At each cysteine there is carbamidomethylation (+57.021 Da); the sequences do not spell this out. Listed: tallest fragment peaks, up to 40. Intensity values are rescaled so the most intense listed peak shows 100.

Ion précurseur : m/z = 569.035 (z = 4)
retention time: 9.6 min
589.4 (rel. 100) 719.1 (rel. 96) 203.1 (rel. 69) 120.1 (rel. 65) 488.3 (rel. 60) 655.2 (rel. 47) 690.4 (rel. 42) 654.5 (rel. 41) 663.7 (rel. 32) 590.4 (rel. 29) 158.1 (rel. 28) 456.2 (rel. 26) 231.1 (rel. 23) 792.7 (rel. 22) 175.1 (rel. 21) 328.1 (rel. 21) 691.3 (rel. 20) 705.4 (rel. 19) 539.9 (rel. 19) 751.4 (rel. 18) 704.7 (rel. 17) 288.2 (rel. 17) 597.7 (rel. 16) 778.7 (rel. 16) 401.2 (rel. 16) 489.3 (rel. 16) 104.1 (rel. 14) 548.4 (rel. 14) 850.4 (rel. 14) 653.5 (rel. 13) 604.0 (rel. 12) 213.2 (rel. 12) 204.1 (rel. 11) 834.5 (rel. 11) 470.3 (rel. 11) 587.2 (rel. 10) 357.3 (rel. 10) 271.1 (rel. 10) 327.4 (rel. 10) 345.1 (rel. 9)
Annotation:
104.1: imm. M
120.1: imm. F
158.1: y1-NH3
175.1: y1
203.1: a2
213.2: b2-H2O
231.1: b2
288.2: y2
401.2: y3
470.3: y4-H2O
488.3: y4
489.3: y4 isotope
539.9: b9++
587.2: b5
589.4: y5
590.4: y5 isotope
655.2: b11++
690.4: y6
691.3: y6 isotope
719.1: b12++
792.7: b13++
Rank 1: MVLSRPCHPDDQFTTSILR
Posterior probability: 99%
Other possibilities: nothing close
Mods: only the fixed ones; Theoretical neutral mass: 2272.1093 Da; Bond coverage: 11 of 18; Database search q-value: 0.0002; Precursor neutral mass: 2272.111 Da

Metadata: The peptides result from digestion with trypsin. Instrument used: Orbitrap Fusion Lumos. Fragment tolerance: 0.5 m/z.